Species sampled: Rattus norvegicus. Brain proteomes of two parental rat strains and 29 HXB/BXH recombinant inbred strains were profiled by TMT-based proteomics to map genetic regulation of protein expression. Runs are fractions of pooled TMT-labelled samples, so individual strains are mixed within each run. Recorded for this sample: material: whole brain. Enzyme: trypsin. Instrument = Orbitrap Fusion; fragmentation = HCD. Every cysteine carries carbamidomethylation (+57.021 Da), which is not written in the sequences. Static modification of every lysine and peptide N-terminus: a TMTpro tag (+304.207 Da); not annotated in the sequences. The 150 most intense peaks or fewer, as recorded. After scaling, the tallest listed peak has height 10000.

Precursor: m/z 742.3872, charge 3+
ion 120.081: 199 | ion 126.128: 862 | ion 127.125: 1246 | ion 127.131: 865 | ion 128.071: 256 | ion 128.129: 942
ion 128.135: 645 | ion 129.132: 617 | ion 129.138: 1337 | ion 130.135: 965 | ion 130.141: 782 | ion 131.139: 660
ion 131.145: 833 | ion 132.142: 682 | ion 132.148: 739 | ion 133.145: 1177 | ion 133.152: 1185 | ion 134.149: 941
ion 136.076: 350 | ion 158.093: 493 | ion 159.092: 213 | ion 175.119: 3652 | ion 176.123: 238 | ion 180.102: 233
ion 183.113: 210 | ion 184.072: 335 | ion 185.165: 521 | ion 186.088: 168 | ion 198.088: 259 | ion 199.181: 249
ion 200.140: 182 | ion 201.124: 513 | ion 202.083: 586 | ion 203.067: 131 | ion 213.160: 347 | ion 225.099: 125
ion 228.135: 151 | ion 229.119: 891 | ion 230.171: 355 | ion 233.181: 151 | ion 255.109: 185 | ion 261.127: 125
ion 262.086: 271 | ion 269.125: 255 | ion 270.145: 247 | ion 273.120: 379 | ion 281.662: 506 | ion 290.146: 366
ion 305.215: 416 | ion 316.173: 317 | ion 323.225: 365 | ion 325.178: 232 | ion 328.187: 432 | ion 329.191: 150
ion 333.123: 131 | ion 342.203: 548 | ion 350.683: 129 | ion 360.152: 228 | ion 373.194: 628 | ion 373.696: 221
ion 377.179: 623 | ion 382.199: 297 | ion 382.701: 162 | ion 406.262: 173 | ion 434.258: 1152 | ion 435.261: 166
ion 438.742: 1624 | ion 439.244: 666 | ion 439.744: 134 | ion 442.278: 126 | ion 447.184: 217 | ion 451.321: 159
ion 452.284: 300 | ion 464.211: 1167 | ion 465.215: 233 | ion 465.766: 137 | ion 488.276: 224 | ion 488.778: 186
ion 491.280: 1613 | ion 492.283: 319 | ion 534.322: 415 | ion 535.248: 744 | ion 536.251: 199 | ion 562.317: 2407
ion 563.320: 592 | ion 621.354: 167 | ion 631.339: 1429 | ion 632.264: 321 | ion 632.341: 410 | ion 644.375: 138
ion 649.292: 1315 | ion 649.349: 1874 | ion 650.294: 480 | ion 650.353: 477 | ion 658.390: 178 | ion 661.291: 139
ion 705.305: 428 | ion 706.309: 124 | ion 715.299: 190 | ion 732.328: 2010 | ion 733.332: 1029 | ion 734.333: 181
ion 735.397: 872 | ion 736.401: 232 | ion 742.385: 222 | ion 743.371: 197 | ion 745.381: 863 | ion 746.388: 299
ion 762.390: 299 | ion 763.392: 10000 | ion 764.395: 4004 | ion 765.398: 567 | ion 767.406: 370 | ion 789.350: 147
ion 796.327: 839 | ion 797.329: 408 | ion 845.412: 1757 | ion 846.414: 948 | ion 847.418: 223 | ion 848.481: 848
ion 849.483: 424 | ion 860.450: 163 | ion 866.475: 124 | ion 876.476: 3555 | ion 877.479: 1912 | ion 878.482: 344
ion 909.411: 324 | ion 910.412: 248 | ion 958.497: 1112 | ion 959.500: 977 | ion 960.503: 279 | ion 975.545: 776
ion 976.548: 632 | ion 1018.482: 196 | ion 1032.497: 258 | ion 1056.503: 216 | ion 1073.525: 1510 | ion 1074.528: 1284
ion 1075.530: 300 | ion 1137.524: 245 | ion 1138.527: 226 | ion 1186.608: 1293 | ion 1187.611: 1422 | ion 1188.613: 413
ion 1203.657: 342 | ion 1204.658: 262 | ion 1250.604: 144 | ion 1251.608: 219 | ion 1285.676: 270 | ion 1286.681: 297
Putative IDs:
1. EGASNLVIDLIM[Oxidation]NASSDR, 0.99
Theoretical neutral mass: 2224.1330 Da | Mass error: +3.0 ppm | Intensity explained: 87% | Backbone bonds with an ion: 17 of 17 | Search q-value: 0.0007 | Taxon: Rattus norvegicus | Observed mass: 2224.140 Da
Peak identities:
| m/z | ion |
|---|---|
| 126.128 | reporter ion |
| 127.125 | reporter ion |
| 127.131 | reporter ion |
| 128.129 | reporter ion |
| 128.135 | reporter ion |
| 129.132 | reporter ion |
| 129.138 | reporter ion |
| 130.135 | reporter ion |
| 130.141 | reporter ion |
| 131.139 | reporter ion |
| 131.145 | reporter ion |
| 132.142 | reporter ion |
| 132.148 | reporter ion |
| 133.145 | reporter ion |
| 133.152 | reporter ion |
| 134.149 | reporter ion |
| 158.093 | y(1)-NH3 |
| 175.119 | y(1) |
| 176.123 | y(1) iso1 |
| 184.072 | int. SN-H2O |
| 185.165 | int. LV-CO |
| 186.088 | int. NA |
| 200.140 | int. NL-CO |
| 201.124 | int. ID-CO |
| 202.083 | int. SN |
| 203.067 | int. SD |
| 213.160 | int. LV |
| 228.135 | int. NL |
| 229.119 | int. ID |
| 261.127 | int. IM[Oxidation] |
| 262.086 | int. M[Oxidation]N |
| 273.120 | y(2)-NH3 |
| 290.146 | y(2) |
| 305.215 | intact tag |
| 328.187 | int. VID |
| 329.191 | int. VID iso1 |
| 333.123 | int. M[Oxidation]NA |
| 342.203 | int. IDL |
| 360.152 | y(3)-NH3 |
| 377.179 | y(3) |
| 406.262 | a(1) |
| 434.258 | b(1) |
| 435.261 | b(1) iso1 |
| 447.184 | y(4)-NH3 |
| 464.211 | y(4) |
| 465.215 | y(4) iso1 |
| 491.280 | b(2) |
| 492.283 | b(2) iso1 |
| 534.322 | a(3) |
| 535.248 | y(5) |
| 536.251 | y(5) iso1 |
| 562.317 | b(3) |
| 563.320 | b(3) iso1 |
| 621.354 | a(4) |
| 631.339 | b(4)-H2O |
| 632.264 | y(6)-NH3 |
| 632.341 | b(4)-H2O iso1 |
| 649.292 | y(6) |
| 649.349 | b(4) |
| 650.294 | y(6) iso1 |
| 650.353 | b(4) iso1 |
| 732.328 | y(7)-CH4SO |
| 733.332 | y(7)-CH4SO iso1 |
| 734.333 | y(7)-CH4SO iso2 |
| 735.397 | a(5) |
| 736.401 | a(5) iso1 |
| 742.385 | prec^3 |
| 745.381 | b(5)-H2O |
| 746.388 | b(5)-H2O iso1 |
| 763.392 | b(5) |
| 764.395 | b(5) iso1 |
| 765.398 | b(5) iso2 |
| 796.327 | y(7) |
| 797.329 | y(7) iso1 |
| 845.412 | y(8)-CH4SO |
| 846.414 | y(8)-CH4SO iso1 |
| 847.418 | y(8)-CH4SO iso2 |
| 848.481 | a(6) |
| 849.483 | a(6) iso1 |
| 876.476 | b(6) |
| 877.479 | b(6) iso1 |
| 878.482 | b(6) iso2 |
| 909.411 | y(8) |
| 910.412 | y(8) iso1 |
| 958.497 | y(9)-CH4SO |
| 959.500 | y(9)-CH4SO iso1 |
| 960.503 | y(9)-CH4SO iso2 |
| 975.545 | b(7) |
| 976.548 | b(7) iso1 |
| 1073.525 | y(10)-CH4SO |
| 1074.528 | y(10)-CH4SO iso1 |
| 1075.530 | y(10)-CH4SO iso2 |
| 1137.524 | y(10) |
| 1138.527 | y(10) iso1 |
| 1186.608 | y(11)-CH4SO |
| 1187.611 | y(11)-CH4SO iso1 |
| 1188.613 | y(11)-CH4SO iso2 |
| 1203.657 | b(9) |
| 1204.658 | b(9) iso1 |
| 1250.604 | y(11) |
| 1251.608 | y(11) iso1 |
| 1285.676 | y(12)-CH4SO |
| 1286.681 | y(12)-CH4SO iso1 |